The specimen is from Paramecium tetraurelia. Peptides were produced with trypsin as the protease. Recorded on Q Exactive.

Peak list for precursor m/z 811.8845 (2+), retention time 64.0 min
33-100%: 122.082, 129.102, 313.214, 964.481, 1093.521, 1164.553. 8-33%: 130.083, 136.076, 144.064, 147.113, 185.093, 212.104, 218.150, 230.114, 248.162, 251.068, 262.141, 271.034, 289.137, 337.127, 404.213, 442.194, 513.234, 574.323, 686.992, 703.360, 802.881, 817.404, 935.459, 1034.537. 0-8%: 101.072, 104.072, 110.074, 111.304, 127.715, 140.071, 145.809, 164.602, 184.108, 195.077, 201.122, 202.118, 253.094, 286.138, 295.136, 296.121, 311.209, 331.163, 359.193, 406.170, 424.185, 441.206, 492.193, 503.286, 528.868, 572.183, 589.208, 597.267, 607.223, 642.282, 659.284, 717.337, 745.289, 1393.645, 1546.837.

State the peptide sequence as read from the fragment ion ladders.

With a charge of 2+, the precursor at m/z 811.8845 amounts to 1621.754 Da as a neutral molecule.

Reading the y ions from the C-terminus, with water plus a proton (19.018) as the start:
y1 147.113: +128.095 = K
y2 218.150: +71.037 = A
y? 404.213: +186.063 = a gap (could be W, or A + D, or E + G, in either order)
y? 503.286: +99.073 = V
y? 574.323: +71.037 = A
y? 703.360: +129.037 = E
y? 817.404: +114.044 = N
y? 964.481: +147.077 = F
y? 1093.521: +129.040 = E
y? 1164.553: +71.032 = A
y? 1393.645: +229.092 = a gap (could be Q + T, in either order)
The gap from the last y ion to the whole peptide (MH+) is 229.12, which corresponds to a gap (could be Q + T, in either order)

b series from the N-terminal end, starting value H+ (1.007):
b2 230.114: +229.107 = a gap (could be Q + T, in either order)
b3 331.163: +101.049 = T

Across the two ladders, b 331.163 to the complement of y 1164.553: 128.05 = Q

These steps get as far as {229.107}TQAEFNEAV{186.063}AK, leaving the gaps open.

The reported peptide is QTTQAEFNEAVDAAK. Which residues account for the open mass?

229.107 Da is QT, whose residues add up to 229.106.
186.063 Da is DA, whose residues add up to 186.064.
Its calculated mass is 1621.758 Da, and the precursor gives 1621.754.

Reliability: firm, 99%
Marked peaks: 101.072: a1 | 129.102: y1-H2O | 147.113: y1 | 201.122: y2-NH3 | 202.118: a2 | 212.104: b2-H2O | 218.150: y2 | 230.114: b2 | 286.138: int(AVD) | 331.163: b3 | 404.213: y4 | 441.206: b4-H2O | 442.194: b4-NH3 | 503.286: y5 | 513.234: b5-NH3 | 574.323: y6 | 642.282: b6-NH3 | 703.360: y7 | 802.881: p-H2O++ | 817.404: y8 | 964.481: y9 | 1093.521: y10 | 1164.553: y11 | 1393.645: y13